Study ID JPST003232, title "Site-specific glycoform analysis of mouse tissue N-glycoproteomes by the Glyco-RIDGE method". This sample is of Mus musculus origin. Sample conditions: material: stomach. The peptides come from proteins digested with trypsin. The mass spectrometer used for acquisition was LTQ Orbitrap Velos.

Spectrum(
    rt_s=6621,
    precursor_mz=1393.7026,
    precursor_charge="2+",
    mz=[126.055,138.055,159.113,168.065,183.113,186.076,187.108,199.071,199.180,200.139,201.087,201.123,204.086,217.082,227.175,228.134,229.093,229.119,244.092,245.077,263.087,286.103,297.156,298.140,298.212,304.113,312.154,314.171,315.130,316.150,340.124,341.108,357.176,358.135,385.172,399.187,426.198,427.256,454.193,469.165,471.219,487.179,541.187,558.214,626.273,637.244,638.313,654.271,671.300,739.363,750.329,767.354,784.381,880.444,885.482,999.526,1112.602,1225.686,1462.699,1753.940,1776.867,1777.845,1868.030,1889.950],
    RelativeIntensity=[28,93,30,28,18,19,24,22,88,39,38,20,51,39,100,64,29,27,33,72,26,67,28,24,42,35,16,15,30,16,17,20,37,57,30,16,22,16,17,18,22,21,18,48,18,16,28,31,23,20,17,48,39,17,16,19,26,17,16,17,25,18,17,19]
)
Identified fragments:
y2 +ED	263.087
y13	1462.699
y16 +SNI	1776.867
y17 +I	1889.950
b2 +LL	227.175
b3 +A	298.212
b4 +E	427.256
b7 +NNE	784.381
y2-H2O	245.077
b6-NH3	638.313
b7-NH3	767.354
b8-NH3	880.444
a2	199.180
internal SES-H2O	286.103
internal ESV-H2O	298.140
internal SES	304.113
internal LAE	314.171
internal AEN	315.130
internal ESV	316.150
internal ENN-H2O	340.124
internal NEI	357.176
internal ENN	358.135
internal NNEI	471.219
internal ENNE	487.179
Suggested sequence: LLAENNEIISNIRDSVINLSESVED
Assignment confidence: fairly confident, 90%
PTMs: none | Formula: C117H196N32O46 | Monoisotopic mass: 2785.3981 Da | Precursor mass error: -2.7 ppm | Cleavages seen: 8 of 24 | From protein: Alpha-mannosidase 2 (Man2a1, P27046) | Protein's organism: Mus musculus | Neutral mass: 2785.391 Da | Specificity: one end was not made by the enzyme | Order taken from the database: N5-E7, S10-I12, R13-V23, E24-D25